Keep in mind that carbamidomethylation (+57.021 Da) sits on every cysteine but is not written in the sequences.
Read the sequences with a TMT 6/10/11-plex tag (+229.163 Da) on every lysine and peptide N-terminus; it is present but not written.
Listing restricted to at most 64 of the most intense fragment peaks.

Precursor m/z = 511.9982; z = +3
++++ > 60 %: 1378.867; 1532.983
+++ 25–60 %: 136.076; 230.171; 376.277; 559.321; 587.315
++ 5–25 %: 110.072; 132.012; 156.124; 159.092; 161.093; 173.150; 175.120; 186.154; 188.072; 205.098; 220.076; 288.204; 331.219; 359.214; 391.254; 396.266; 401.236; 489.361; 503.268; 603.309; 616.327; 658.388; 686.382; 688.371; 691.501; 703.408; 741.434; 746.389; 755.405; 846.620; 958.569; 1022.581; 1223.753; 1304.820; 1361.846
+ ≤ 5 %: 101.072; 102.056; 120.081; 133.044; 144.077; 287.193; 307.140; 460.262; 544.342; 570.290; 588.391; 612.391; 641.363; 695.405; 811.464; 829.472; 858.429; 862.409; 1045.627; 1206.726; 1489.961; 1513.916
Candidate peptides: {"ELSEKLK": "high"}
Monoisotopic mass: 1532.9746 Da
Matched intensity: 21%
Stretches of unproven order: L2-S3
Ions assigned: 376.277 -> y(1) +K, 489.361 -> y(2) +L, 846.620 -> y(3) +K, 588.391 -> y(6)++ +LSE, 359.214 -> b(1) +E, 559.321 -> b(3) +LS, 688.371 -> b(4) +E, 1045.627 -> b(5) +K, 331.219 -> a(1), 102.056 -> imm. E, 230.171 -> whole tag

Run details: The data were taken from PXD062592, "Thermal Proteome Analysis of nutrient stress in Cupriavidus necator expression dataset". This sample is of Cupriavidus necator H16 origin. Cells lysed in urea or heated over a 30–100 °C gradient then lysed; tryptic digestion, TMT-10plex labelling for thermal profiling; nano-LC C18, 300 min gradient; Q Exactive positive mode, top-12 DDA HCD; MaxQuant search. Proteins were proteolysed with trypsin. Instrument = Q Exactive. The software merged each recognised isotope cluster into one peak at charge 1.